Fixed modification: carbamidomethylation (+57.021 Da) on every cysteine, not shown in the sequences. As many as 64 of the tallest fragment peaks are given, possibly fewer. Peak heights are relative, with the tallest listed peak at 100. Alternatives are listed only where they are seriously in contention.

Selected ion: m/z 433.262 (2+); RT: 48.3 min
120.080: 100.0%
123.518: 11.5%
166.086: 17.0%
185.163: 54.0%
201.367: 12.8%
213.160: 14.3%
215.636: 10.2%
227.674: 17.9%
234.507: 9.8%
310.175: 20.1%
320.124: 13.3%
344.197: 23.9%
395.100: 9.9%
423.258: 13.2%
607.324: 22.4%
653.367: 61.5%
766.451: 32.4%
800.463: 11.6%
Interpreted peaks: 653.37 [y5] | 185.16 [a2] | 766.45 [y6] | 344.20 [b3] | 310.18 [y2] | 213.16 [b2] | 423.26 [y3]
Interpretation: VLMVLYK (almost certain)
PTMs: none | Theoretical neutral mass: 864.5143 Da | Bonds covered: 5 of 6 | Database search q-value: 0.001 | Protein: Lymphocyte cytosolic protein 2 (LCP2, Q13094) | Protein positions: 460-466 | Organism: Homo sapiens | Measured neutral mass: 864.509 Da | Residues whose order the peaks leave open: Y6-K7

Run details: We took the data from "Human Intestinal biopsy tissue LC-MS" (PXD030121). The sample originates from Homo sapiens. Recorded for this sample: material: colon biopsy tissue; clinical group: severe ulcerative colitis; treatment: none (no infliximab history). Proteins were digested with trypsin. Data were collected with HCD fragmentation on Orbitrap Exploris 480.